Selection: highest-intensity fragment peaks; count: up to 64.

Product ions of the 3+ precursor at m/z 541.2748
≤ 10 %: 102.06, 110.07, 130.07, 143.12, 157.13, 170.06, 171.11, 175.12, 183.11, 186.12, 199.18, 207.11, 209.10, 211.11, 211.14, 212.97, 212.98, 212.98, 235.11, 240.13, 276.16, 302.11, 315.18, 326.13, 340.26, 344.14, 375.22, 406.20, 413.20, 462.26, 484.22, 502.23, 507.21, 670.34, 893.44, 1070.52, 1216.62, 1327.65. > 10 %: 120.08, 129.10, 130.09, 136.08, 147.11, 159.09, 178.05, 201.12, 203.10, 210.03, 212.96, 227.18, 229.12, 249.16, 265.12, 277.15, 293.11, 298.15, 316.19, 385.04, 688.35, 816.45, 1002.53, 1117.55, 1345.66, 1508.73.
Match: LYQ[Deamidated]VDWKPESVEK
Reliability: confident, 99%
Next best: nothing close
Chemical formula: C75H112N16O24
Calculated mass: 1620.8035 Da
Precursor mass error: -0.6 ppm
Matched intensity: 65%
Cleavages seen: 11 of 12
Neutral mass: 1620.803 Da
Order taken from the database: P8-E9
Ions assigned: [(136.08, "imm(Y)"), (688.35, "y6"), (249.16, "a2"), (129.10, "y1-H2O"), (293.11, "YQ[Deamidated] internal"), (201.12, "Q[Deamidated]V-CO internal"), (147.11, "y1"), (277.15, "b2"), (159.09, "imm(W)"), (1117.55, "y9"), (816.45, "y7"), (1002.53, "y8"), (1345.66, "y11"), (265.12, "YQ[Deamidated]-CO internal"), (229.12, "Q[Deamidated]V internal"), (1508.73, "y12"), (130.09, "y1-NH3"), (1216.62, "y10"), (276.16, "y2"), (462.26, "y4"), (670.34, "y6-H2O"), (344.14, "Q[Deamidated]VD internal"), (102.06, "imm(E)"), (406.20, "b3"), (315.18, "WK internal"), (302.11, "DW internal"), (1327.65, "y11-H2O"), (507.21, "YQ[Deamidated]VD internal"), (375.22, "y3"), (413.20, "PESV internal")]

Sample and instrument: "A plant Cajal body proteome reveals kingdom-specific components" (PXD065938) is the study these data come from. The biological material was derived from Nicotiana benthamiana. The study isolates plant Cajal bodies from Nicotiana benthamiana leaves by fluorescence-activated nuclei and particle sorting of coilin-GFP-labelled particles and profiles them by label-free proteomics against nuclear input and negative-control samples. TurboID proximity labelling with Cajal body proteins as baits, against free TurboID, complements the isolated proteome. The deposited runs are search-engine peak list partitions, each pooling spectra from all samples of one experiment. Sample conditions: material: leaf; extract: streptavidin-enriched biotinylated proteins; treatment: biotin labelling; method: Q Exactive HF, top7; pooled peak list. Digestion enzyme: trypsin. These are deconvoluted peaks, so an ion of higher charge, the precursor included, can appear at its 1+ m/z.